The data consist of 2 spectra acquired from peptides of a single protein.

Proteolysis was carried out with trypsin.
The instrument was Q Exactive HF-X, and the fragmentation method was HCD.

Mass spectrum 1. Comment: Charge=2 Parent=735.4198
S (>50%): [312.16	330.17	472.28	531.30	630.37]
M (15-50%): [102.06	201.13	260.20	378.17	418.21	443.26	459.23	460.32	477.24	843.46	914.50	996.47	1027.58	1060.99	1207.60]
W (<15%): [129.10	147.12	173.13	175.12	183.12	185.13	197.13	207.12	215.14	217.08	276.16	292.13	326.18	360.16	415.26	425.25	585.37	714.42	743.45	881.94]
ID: ISEILAEEIPVEK - high, 99%
Labelled peaks:
y1: 147.12
y2: 276.16
y4: 472.28
y5: 585.37
y6: 714.42
y7: 843.46
y8: 914.50
y9: 1027.58
b2: 201.13
b3: 330.17
b4: 443.26
y1-H2O: 129.10
b2-H2O: 183.12
b3-H2O: 312.16
b4-H2O: 425.25
a2: 173.13
a4: 415.26
int. LA: 185.13
int. PV: 197.13
int. SE: 217.08
int. PVE: 326.18
immonium E: 102.06

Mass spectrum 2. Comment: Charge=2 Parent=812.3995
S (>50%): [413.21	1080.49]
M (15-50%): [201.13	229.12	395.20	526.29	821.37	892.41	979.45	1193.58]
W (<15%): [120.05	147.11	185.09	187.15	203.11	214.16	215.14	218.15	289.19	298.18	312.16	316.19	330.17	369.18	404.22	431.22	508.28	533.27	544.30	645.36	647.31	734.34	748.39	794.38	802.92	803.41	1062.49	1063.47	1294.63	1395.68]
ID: DITTITSASSNEDAAK - high, 99%
Labelled peaks:
y1: 147.11
y2: 218.15
y3: 289.19
y4: 404.22
y5: 533.27
y6: 647.31
y7: 734.34
y8: 821.37
y9: 892.41
y10: 979.45
y11: 1080.49
y12: 1193.58
y13: 1294.63
y14: 1395.68
b2: 229.12
b3: 330.17
b4: 431.22
b5: 544.30
b6: 645.36
y11-H2O: 1062.49
y11-NH3: 1063.47
b3-H2O: 312.16
b4-H2O: 413.21
b5-H2O: 526.29
a2: 201.13
int. TT-H2O: 185.09
int. IT-CO: 187.15
int. TT: 203.11
int. IT: 215.14
int. ITT-H2O: 298.18
int. ITT: 316.19

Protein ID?
Glycerol-3-phosphate dehydrogenase [NAD(P)+] (gpsA, A0AAW9K1S8, Carnobacterium maltaromaticum).

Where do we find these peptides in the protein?
ISEILAEEIPVEK (117-129), DITTITSASSNEDAAK (149-164).

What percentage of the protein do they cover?
29 of 334 residues; coverage 9%.